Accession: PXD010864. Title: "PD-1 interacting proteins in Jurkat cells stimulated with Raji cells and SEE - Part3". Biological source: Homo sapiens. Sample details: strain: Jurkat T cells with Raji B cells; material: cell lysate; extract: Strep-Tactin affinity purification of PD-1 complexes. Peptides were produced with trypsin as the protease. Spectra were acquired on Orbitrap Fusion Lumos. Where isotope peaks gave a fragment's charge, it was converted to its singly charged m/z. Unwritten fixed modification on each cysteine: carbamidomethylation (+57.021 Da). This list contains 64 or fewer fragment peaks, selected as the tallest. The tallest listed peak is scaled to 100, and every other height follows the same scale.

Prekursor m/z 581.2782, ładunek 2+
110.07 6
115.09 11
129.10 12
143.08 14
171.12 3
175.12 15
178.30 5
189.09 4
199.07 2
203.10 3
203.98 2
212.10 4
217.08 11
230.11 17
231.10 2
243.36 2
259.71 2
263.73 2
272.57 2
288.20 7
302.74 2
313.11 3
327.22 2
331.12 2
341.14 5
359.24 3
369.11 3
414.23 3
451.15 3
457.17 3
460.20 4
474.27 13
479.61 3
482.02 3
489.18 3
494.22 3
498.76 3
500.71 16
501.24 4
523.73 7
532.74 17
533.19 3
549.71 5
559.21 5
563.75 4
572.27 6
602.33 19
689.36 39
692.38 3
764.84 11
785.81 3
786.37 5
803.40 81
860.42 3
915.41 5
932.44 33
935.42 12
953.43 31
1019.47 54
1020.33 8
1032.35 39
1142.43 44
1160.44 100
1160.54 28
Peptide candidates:
1) AASENSQDALR, very high
Mods: none | Molecular formula: C45H76N16O20 | Mass error: -0.3 ppm | Intensity explained: 46% | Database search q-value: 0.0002 | Protein match: DNA-binding protein Ikaros (IKZF1, Q13422) | Protein positions: 440-450 | Neutral mass: 1160.542 Da
Assignments:
- y1 +R, 175.12
- y2 +L, 288.20
- y3 +A, 359.24
- y4 +D, 474.27
- y5 +Q, 602.33
- y6 +S, 689.36
- y7 +N, 803.40
- y8 +E, 932.44
- y9 +S, 1019.47
- b2 +AA, 143.08
- b3 +S, 230.11
- y7-NH3, 786.37
- y8-NH3, 915.41
- y9-H2O^2+, 501.24
- b3-H2O, 212.10
- b4-H2O, 341.14
- a2, 115.09
- prec-H2O^2+, 572.27
- int SE-CO, 189.09
- int SE-H2O, 199.07
- int SE, 217.08
- int SEN-H2O, 313.11
- int SEN, 331.12